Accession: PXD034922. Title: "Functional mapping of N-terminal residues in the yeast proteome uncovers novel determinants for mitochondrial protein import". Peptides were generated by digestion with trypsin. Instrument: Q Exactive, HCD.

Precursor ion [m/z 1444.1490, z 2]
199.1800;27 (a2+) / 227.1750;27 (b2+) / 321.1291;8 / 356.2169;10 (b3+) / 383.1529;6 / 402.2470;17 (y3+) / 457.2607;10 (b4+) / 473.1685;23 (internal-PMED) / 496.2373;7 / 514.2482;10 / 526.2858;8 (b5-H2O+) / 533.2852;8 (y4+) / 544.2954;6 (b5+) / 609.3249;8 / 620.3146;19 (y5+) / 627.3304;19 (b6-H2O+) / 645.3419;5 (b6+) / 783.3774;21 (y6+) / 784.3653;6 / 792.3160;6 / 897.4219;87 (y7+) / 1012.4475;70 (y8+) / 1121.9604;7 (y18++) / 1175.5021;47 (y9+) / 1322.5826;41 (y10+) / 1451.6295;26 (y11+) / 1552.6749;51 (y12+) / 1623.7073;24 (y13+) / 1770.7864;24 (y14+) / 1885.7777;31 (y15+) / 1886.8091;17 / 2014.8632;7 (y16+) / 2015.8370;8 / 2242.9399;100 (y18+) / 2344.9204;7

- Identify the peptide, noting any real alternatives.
  LIETSTPMEDFATEFYN(deam)NYSMQVR
How sure: 0.95

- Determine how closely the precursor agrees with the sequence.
  Against the calculated m/z of 1444.1437, the error is +3.7 ppm.